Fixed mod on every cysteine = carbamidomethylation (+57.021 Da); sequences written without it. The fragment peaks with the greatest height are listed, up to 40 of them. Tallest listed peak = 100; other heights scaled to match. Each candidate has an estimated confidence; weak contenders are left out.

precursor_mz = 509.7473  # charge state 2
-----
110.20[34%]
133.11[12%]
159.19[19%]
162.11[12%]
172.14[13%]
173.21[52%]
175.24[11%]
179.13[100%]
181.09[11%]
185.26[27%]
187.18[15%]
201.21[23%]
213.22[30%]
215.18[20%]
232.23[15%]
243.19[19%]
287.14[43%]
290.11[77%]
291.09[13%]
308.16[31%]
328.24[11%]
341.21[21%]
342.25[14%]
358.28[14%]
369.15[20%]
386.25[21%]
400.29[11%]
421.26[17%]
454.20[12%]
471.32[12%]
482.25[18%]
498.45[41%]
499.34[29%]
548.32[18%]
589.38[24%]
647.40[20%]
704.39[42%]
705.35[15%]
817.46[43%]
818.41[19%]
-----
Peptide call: GNDVLVIEC (99%)
Chemical formula: C42H71N11O16S; Error: -0.0 ppm; Protein: Carbamoyl-phosphate synthase [ammonia], mitochondrial (CPS1, P31327); Protein positions: 1248-1256; Protein's organism: Homo sapiens; Measured neutral mass: 1017.480 Da; Residues whose order the peaks leave open: G1-N2, L5-V6
Peak assignments:
179.13	y1
290.11	y2-H2O
287.14	b3
308.16	y2
386.25	b4
369.15	b4-NH3
482.25	b5-NH3
421.26	y3
358.28	a4
172.14	b2
162.11	y1-NH3
471.32	a5

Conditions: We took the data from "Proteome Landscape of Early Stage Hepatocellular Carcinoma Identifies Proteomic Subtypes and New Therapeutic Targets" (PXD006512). Sampled organism(s): Homo sapiens. The enzyme used for digestion was trypsin. Spectra were acquired by HCD fragmentation; the instrument was Orbitrap Fusion. Fragment m/z values are accurate only to about 0.5.